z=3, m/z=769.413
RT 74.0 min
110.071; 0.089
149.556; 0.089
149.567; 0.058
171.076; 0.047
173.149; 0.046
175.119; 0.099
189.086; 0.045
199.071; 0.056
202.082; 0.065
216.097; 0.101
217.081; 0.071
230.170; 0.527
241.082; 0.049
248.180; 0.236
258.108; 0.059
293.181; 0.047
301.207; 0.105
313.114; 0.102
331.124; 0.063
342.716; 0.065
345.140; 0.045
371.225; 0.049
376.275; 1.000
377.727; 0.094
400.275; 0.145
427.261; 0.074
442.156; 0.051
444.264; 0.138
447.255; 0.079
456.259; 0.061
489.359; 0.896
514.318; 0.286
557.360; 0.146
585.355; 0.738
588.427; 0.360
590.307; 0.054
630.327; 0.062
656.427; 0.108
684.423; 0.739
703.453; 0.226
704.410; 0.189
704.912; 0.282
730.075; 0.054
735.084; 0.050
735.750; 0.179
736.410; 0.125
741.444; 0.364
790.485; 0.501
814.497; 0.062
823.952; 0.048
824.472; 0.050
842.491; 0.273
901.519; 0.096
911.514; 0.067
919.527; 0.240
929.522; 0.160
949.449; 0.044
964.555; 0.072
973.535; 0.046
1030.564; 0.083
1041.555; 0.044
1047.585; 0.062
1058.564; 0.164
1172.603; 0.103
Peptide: [+229.1629]-AVNAVGTSENSQESDVIK[+229.1629]
Conf.: confident, 99%
PTMs: a TMT 6/10/11-plex tag on the N-terminus and a TMT 6/10/11-plex tag on K18
Chemical formula: C91[13C]8H166N24[15N]2O36
Matched intensity: 76%
Order not shown by the fragments: none
What each peak is: 171.076 is int(TS-18) | 189.086 is int(TS) | 199.071 is int(SE-18) | 202.082 is int(NS) | 216.097 is int(SQ) | 217.081 is int(SE) | 230.170 is cleaved tag | 258.108 is int(QE) | 301.207 is b1 | 313.114 is int(SEN-18) | 331.124 is int(SEN) | 345.140 is int(SQE) | 376.275 is y1 | 400.275 is b2 | 489.359 is y2 | 514.318 is b3 | 557.360 is a4 | 585.355 is b4 | 588.427 is y3 | 656.427 is a5 | 684.423 is b5 | 703.453 is y4 | 741.444 is b6 | 790.485 is y5 | 814.497 is a7 | 842.491 is b7 | 901.519 is y6-18 | 911.514 is b8-18 | 919.527 is y6 | 929.522 is b8 | 1030.564 is y7-17 | 1047.585 is y7 | 1058.564 is b9 | 1172.603 is b10

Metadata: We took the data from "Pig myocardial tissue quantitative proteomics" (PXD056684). Taxon: Sus scrofa domesticus. The sample: strain: Large White; material: myocardial tissue. The protease here was trypsin. Fragmentation: HCD; instrument: Orbitrap Fusion.